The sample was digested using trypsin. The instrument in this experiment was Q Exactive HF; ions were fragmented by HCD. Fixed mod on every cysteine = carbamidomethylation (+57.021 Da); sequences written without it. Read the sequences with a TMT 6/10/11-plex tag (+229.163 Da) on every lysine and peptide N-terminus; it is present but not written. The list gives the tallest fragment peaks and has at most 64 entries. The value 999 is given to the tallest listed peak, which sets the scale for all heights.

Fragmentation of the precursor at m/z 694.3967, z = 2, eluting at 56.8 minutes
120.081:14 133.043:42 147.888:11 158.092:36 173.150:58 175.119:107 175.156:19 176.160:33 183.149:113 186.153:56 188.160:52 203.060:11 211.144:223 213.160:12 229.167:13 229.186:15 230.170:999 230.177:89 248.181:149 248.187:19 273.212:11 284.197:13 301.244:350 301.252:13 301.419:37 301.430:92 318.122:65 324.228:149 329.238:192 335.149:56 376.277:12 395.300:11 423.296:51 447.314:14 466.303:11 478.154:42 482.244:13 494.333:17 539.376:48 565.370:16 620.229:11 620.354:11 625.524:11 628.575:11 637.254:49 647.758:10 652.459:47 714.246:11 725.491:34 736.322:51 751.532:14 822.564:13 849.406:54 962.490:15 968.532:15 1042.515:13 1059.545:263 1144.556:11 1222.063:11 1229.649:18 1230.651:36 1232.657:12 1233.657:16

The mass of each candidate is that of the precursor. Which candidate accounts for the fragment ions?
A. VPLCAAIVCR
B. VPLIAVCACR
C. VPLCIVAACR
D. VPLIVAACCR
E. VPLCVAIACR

Final answer: D, VPLIVAACCR.

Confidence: highly likely, 90%
Peak identities: 175.119 = y1 | 335.149 = y2 | 637.254 = y5 | 736.322 = y6 | 849.406 = y7 | 962.490 = y8 | 1059.545 = y9 | 329.238 = b1 | 539.376 = b3 | 652.459 = b4 | 751.532 = b5 | 822.564 = b6 | 158.092 = y1-NH3 | 318.122 = y2-NH3 | 478.154 = y3-NH3 | 620.229 = y5-NH3 | 1042.515 = y9-NH3 | 301.244 = a1 | 284.197 = IVA internal | 324.228 = PLI internal | 423.296 = PLIV internal | 494.333 = PLIVA internal | 565.370 = PLIVAA internal | 133.043 = imm C(cam) | 230.170 = whole tag